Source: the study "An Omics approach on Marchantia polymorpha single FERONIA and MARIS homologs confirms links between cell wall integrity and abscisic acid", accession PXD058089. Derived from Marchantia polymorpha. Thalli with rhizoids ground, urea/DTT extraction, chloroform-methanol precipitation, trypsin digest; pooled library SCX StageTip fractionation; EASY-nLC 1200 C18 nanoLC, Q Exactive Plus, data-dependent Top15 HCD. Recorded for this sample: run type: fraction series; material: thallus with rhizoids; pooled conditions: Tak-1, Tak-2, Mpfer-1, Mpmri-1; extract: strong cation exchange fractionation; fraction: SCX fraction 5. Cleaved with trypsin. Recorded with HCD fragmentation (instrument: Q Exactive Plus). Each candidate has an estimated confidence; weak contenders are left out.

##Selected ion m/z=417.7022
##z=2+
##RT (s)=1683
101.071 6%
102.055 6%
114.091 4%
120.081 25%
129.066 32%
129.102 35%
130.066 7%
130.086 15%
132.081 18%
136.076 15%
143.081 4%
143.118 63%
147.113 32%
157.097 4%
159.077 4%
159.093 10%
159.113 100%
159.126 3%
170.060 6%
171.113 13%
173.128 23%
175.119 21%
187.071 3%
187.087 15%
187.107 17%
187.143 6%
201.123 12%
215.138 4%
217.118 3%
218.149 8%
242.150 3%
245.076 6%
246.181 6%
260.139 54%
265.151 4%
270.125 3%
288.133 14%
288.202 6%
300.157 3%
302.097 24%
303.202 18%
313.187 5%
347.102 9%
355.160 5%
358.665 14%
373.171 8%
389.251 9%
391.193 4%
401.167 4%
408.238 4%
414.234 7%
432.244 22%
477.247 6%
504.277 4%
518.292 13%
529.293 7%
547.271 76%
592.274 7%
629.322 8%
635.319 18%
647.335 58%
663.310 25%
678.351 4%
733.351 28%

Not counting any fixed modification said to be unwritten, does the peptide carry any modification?
No, nothing to report.

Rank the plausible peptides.
TWDEGVK
Certainty: 99%
Other contenders: none

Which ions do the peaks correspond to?
* 147.113 = y1
* 246.181 = y2
* 303.202 = y3
* 432.244 = y4
* 547.271 = y5
* 733.351 = y6
* 288.133 = b2
* 129.102 = y1-H2O
* 130.086 = y1-NH3
* 414.234 = y4-H2O
* 358.665 = y6-NH3 2+
* 270.125 = b2-H2O
* 260.139 = a2
* 302.097 = DEG internal
* 401.167 = DEGV internal
* 102.055 = imm. E
* 159.093 = imm. W

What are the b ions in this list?
b2.

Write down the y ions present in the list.
y1, y2, y3, y4, y5 and y6.

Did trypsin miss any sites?
None.